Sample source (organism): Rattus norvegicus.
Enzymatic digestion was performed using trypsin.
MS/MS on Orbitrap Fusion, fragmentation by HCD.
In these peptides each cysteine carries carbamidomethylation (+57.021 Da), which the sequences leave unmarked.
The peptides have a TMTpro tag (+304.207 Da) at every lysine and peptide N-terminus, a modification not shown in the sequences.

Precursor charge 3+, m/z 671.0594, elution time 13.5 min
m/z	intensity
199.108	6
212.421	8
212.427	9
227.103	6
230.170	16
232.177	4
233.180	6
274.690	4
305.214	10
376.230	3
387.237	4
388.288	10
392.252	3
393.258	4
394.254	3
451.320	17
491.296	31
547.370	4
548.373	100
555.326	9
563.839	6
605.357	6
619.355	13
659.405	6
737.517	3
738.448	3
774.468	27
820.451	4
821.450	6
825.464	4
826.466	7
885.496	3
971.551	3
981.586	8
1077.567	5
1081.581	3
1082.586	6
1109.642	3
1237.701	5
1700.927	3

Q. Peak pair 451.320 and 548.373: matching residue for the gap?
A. gap=97.053; residue=proline (P); residue mass=97.053

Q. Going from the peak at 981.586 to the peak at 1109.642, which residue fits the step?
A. The distance between the peaks is 128.056, which fits the residue mass of glutamine (Q), 128.059.

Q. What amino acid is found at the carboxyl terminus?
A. Lysine, K.

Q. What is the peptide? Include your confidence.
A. KEDQQPEPK
Chance of being right: 0.99
Close rivals: -

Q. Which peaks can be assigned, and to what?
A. 199.11 int(PE-CO); 227.10 int(PE); 274.69 y2^2; 305.21 whole tag; 451.32 y1; 491.30 b3^2; 548.37 y2; 555.33 b4^2; 619.36 b5^2; 659.41 y3-H2O; 737.52 b1; 774.47 y4; 885.50 y5-NH3; 981.59 b3; 1109.64 b4; 1237.70 b5